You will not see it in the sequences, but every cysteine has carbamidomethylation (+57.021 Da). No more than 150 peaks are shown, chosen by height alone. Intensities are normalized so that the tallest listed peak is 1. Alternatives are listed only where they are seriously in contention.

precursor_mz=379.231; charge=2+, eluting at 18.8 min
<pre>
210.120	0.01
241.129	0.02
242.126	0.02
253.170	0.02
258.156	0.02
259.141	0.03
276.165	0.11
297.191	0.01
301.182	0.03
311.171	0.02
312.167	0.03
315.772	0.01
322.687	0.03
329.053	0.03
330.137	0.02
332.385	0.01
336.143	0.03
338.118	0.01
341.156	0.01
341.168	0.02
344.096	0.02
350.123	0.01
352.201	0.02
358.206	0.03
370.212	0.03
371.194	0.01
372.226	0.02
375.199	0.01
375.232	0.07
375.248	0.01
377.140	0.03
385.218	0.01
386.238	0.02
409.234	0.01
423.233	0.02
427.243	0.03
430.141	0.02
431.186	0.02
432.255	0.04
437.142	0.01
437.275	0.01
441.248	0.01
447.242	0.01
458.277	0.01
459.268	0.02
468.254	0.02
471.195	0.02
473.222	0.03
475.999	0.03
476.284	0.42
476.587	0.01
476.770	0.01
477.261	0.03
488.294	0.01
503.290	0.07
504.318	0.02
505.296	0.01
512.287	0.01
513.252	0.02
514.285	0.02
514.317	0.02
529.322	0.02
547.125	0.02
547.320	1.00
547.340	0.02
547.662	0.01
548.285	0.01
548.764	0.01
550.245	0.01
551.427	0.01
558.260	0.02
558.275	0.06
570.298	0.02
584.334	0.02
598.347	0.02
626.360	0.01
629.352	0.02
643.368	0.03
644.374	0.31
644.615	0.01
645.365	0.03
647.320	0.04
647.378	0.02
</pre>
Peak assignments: 276.165 = y2 +TR | 375.232 = y3 +V | 476.284 = y4 +T | 547.320 = y5 +A | 644.374 = y6 +P | 322.687 = y6^2+ | 258.156 = y2-H2O | 259.141 = y2-NH3 | 358.206 = y3-NH3 | 458.277 = y4-H2O | 626.360 = y6-H2O
Suggested sequence: LPATVTR [0.99]
Modified residues: none | Elemental formula: C33H60N10O10 | Calculated monoisotopic mass: 756.4494 Da | Matched intensity: 60% | Cleavages seen: 5 of 6 | Residues whose order the peaks leave open: T6-R7

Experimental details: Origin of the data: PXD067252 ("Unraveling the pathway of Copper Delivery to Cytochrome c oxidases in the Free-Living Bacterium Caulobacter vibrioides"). Derived from Caulobacter vibrioides NA1000. Sample details: strain: NA1000; material: whole cells. Peptides were generated by digestion with trypsin. What were the spectra measured on? timsTOF Pro.